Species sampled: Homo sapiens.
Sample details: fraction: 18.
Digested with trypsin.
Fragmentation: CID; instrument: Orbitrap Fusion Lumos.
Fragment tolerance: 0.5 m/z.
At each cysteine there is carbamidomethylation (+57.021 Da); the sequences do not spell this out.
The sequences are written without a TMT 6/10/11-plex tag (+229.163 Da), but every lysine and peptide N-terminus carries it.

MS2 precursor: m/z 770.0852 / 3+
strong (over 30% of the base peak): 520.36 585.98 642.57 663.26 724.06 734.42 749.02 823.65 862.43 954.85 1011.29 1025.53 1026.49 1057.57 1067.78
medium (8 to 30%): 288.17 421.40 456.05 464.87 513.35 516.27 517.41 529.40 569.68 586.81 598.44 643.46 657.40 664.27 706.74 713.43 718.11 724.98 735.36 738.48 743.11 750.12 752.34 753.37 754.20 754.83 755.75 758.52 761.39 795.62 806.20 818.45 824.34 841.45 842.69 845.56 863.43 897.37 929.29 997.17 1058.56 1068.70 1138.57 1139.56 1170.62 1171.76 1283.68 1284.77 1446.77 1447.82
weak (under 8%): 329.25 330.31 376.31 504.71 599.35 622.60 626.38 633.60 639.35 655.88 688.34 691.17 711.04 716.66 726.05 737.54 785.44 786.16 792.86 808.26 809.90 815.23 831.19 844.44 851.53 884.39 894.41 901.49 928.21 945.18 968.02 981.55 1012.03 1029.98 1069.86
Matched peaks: b9++ at 585.98, b10++ at 642.57, b13++ at 823.65, b17++ at 1067.78, b16++ at 1011.29, y6 at 734.42, y8 at 1025.53, b11++ at 724.06, y7 at 862.43, y8 M+1 at 1026.49, y5 at 663.26, b8 at 1057.57, b15++ at 954.85, b8 M+1 at 1058.56, y4 at 516.27, y7 M+1 at 863.43, b9 at 1170.62, y5 M+1 at 664.27, b10 at 1283.68, b10 M+1 at 1284.77, y8++ at 513.35, y6 M+1 at 735.36, y9 at 1138.57, b4 at 598.44, y2 at 288.17, b5 at 713.43, b6 at 841.45, y9 M+1 at 1139.56, y9++ at 569.68, b9 M+1 at 1171.76, b11 M+1 at 1447.82, b11 at 1446.77, b6++ at 421.40, b1 at 329.25, y10++ at 626.38, b4 M+1 at 599.35, y17-H2O++ at 981.55, y7-H2O at 844.44
Best match: VLGVDQSEILYQAM[Oxidation]DIIR
Estimated confidence: 0.99
Molecular formula: C99[13C]4H171N24[15N]O32S | Theoretical neutral mass: 2307.2347 Da | Cleavages seen: 14 of 17 | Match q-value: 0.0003 | Source protein: Protein arginine N-methyltransferase 3 (PRMT3, O60678) | Precursor neutral mass: 2307.234 Da